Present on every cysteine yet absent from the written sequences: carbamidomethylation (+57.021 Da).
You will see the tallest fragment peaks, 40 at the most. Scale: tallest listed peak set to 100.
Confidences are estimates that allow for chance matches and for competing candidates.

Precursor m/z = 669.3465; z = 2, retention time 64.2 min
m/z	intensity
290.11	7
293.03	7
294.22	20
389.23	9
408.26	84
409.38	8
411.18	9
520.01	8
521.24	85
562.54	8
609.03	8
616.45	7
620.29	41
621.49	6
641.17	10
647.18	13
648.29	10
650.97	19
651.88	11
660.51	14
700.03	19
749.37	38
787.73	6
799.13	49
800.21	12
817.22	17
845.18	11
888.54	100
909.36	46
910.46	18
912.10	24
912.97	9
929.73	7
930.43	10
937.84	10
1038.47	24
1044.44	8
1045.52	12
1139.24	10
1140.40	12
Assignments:
ion	m/z
y2 +LR(+6.02)	294.22
y3 +N	408.26
y4 +I	521.24
y5 +V	620.29
y6 +E	749.37
y7 +C	909.36
y8 +E	1038.47
y8++	520.01
b7	817.22
b8 +I	930.43
b9 +N	1044.44
b4-H2O	411.18
b10-NH3	1140.40
prec-H2O++	660.51
y3 13C	409.38
y5 13C	621.49
y7 13C	910.46
Peptide matches:
1. EGIECEVINLR(+6.02) | 0.99
Elemental formula: C49[13C]6H94N16O20S
Calculated monoisotopic mass: 1336.6752 Da
Cleavages seen: 7 of 10
Protein match: Pyruvate dehydrogenase E1 component subunit beta, mitochondrial (Pdhb, Q9D051)
Protein positions: 259-269
Organism: Mus musculus
Observed mass: 1336.678 Da

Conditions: The analysed material came from Mus musculus. Recorded for this sample: strain: TtT/GF; material: cultured cells; silac mix: vehicle (light) and TGFβ (heavy); fraction: fraction 2. For digestion, trypsin was used. Spectrometer: LTQ Orbitrap. Low-resolution MS/MS; allow 0.5 m/z on fragment masses.